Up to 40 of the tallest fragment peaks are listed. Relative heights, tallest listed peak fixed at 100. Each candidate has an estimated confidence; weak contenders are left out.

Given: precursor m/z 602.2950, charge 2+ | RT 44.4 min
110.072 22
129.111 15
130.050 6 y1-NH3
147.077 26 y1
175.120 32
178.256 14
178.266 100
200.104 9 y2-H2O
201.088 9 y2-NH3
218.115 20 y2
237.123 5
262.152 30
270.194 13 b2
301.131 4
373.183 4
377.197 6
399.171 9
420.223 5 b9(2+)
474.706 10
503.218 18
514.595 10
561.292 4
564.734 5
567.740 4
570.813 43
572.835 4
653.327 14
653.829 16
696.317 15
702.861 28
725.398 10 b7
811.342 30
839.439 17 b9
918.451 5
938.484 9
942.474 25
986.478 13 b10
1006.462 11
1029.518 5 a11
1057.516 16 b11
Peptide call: RIPTEGAGGM(+15.99)AQ - 0.90
PTMs: oxidation on M10
Molecular formula: C48H82N16O18S
Mass error: +3.4 ppm
Cleavages seen: 5 of 11
Taxon: Rhizobium etli

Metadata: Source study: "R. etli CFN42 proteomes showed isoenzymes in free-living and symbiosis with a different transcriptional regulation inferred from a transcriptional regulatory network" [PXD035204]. In terms of species, the sample is from Rhizobium etli CFN 42. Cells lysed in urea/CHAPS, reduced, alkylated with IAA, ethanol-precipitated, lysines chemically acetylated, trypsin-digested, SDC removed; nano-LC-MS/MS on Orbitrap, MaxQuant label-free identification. The sample: strain: CFN42; material: bacteroids from root nodules; setting: symbiosis with Phaseolus vulgaris; time: 18 days post-inoculation. Enzyme: trypsin. Fragmentation: HCD; instrument: LTQ.